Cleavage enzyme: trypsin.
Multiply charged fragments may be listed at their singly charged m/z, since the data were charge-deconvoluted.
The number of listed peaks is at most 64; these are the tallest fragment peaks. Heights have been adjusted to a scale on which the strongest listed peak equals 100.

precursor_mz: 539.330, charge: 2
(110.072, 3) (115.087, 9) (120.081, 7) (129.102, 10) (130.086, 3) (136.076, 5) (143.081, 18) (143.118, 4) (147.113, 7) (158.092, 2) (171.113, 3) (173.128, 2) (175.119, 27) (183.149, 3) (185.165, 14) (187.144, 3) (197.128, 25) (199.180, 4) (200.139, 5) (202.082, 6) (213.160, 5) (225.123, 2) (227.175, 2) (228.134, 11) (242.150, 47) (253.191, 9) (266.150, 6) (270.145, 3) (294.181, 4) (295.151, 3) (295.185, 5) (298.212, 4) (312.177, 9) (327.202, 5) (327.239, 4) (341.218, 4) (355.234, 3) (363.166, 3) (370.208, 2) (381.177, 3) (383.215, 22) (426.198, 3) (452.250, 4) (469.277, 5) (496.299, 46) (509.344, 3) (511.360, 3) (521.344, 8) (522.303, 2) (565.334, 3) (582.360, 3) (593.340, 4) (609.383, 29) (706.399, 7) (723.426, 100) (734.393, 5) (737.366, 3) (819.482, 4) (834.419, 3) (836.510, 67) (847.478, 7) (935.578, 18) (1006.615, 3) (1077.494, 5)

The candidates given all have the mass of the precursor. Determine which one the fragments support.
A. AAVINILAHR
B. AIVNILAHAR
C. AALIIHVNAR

Option A. b and y ions matched in the spectrum: 14 for A, 3 for B and 4 for C.

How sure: confident
Marked peaks: 110.072 [imm H], 115.087 [a2], 143.081 [b2], 143.118 [internal-AV-CO], 158.092 [y1-NH3], 171.113 [internal-AV], 175.119 [y1], 185.165 [internal-VI-CO], 199.180 [internal-IL-CO], 200.139 [internal-IN-CO], 213.160 [internal-VI], 227.175 [internal-IL], 228.134 [internal-IN], 242.150 [b3], 295.151 [y2-NH3], 298.212 [internal-ILA], 312.177 [y2], 327.202 [internal-VIN], 327.239 [a4], 341.218 [internal-INI], 355.234 [b4], 383.215 [y3], 452.250 [b5-NH3], 469.277 [b5], 496.299 [y4], 565.334 [b6-NH3], 582.360 [b6], 609.383 [y5], 706.399 [y6-NH3], 723.426 [y6], 819.482 [y7-NH3], 836.510 [y7], 935.578 [y8], 1006.615 [y9]